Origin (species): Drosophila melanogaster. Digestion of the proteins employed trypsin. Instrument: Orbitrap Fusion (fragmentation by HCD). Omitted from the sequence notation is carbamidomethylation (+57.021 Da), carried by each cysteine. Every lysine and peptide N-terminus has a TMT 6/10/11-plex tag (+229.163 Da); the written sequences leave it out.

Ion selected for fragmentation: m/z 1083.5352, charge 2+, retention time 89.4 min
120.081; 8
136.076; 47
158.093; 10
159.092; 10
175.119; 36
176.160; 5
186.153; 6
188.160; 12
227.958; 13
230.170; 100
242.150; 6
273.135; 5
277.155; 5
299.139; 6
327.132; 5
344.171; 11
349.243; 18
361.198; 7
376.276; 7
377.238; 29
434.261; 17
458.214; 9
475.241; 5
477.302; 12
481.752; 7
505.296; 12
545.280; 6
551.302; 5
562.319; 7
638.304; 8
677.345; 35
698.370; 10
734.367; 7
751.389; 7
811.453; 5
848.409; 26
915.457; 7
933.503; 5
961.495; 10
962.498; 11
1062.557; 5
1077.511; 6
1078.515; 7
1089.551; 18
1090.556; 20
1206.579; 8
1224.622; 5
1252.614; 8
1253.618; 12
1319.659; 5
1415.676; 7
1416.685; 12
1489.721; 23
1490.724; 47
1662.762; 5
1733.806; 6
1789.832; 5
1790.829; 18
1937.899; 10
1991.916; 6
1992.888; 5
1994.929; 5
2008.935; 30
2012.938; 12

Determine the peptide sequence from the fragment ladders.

Precursor neutral mass is 2165.056 Da (m/z 1083.5352, charge state 2+).

y series, C-terminal end first, starting from the mass of water plus a proton (19.018):
y1 175.119: +156.101 = R
y2 361.198: +186.079 = W
y3 475.241: +114.043 = N
y4 638.304: +163.063 = Y
y5 751.389: +113.085 = L/I
y7 1077.511: +326.122 = tentatively Y + Y
y(n) 1489.721: +412.210 = a stretch of undetermined residues
y(n) 1789.832: +300.111 = a gap that may be H + Y, or N + W (this step gives no order)
MH+ exceeds the last y ion by 376.23, corresponding to F with the terminal +229.16

In the b series, reading runs from the N-terminus and begins at a proton (1.007):
b1 377.238: +376.231 = F with the terminal +229.16
b2 434.261: +57.023 = G
b3 505.296: +71.035 = A
b4 562.319: +57.023 = G
b5 677.345: +115.026 = D
b6 734.367: +57.022 = G
b7 848.409: +114.042 = N
b8 961.495: +113.086 = L/I
b9 1089.551: +128.056 = Q
b10 1252.614: +163.063 = Y
b11 1415.676: +163.062 = Y

This spectrum was matched to FGAGDGNLQYYLYNWR, which has a computed mass of 2165.053 Da. These steps cannot tell L from I.

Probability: 99%
Fragment ions: {"y1": 175.119, "y2": 361.198, "y3": 475.241, "y4": 638.304, "y5": 751.389, "y7": 1077.511, "y11": 1489.721, "y15": 1789.832, "b1": 377.238, "b2": 434.261, "b3": 505.296, "b4": 562.319, "b5": 677.345, "b6": 734.367, "b7": 848.409, "b8": 961.495, "b9": 1089.551, "b10": 1252.614, "b11": 1415.676, "y1-NH3": 158.093, "y2-NH3": 344.171, "y3-NH3": 458.214, "a1": 349.243, "a3": 477.302, "a8": 933.503, "a10": 1224.622, "int(LQ)": 242.150, "int(YL)": 277.155, "int(YY-CO)": 299.139, "int(YY)": 327.132, "immonium F": 120.081, "immonium Y": 136.076, "immonium W": 159.092, "whole tag": 230.170, "b8 isotope": 962.498, "y7 isotope": 1078.515, "b9 isotope": 1090.556, "b10 isotope": 1253.618, "b11 isotope": 1416.685}